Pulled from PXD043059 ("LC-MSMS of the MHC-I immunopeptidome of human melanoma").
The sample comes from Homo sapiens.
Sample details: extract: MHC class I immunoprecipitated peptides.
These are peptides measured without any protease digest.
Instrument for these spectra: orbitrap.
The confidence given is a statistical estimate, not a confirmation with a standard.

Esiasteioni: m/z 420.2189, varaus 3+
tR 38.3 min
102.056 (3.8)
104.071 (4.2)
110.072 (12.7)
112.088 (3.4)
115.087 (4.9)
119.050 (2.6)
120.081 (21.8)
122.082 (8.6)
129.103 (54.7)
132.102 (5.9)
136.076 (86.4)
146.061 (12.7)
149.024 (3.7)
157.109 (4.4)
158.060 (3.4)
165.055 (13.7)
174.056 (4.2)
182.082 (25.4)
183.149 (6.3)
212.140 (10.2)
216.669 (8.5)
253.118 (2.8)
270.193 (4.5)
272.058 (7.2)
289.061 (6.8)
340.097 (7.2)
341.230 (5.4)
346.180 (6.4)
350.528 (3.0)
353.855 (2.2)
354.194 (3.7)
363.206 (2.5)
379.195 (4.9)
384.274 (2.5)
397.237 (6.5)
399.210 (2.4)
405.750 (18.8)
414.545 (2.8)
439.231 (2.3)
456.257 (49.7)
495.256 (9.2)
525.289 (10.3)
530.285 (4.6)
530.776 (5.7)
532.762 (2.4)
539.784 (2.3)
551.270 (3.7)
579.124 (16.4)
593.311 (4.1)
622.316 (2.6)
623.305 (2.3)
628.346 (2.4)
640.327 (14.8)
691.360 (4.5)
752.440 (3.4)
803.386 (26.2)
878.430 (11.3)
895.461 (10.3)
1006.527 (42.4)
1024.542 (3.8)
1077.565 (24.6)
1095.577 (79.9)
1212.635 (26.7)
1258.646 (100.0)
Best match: RLADYCRKAY 0.99
Modifications: none | Molecular formula: C55H87N17O15S | Mass error: +4.8 ppm | Backbone bonds with an ion: 7 of 9 | Order not fixed by the main ion series: R1-L2, C6-R7
Fragment ions:
- precursor+, 1258.646
- Y immonium, 136.076
- b4+, 456.257
- b8+, 1006.527
- y6+, 803.386
- y1+, 182.082
- b9+, 1077.565
- y5+, 640.327
- b7+, 878.430
- b8-NH3++, 495.256
- b9-NH3++, 530.776
- b3+, 341.230
- b9-H2O++, 530.285
- b2+, 270.193
- R-NH3 immonium, 112.088
- precursor-NH3+++, 414.545
- y2+, 253.118
- b4-NH3+, 439.231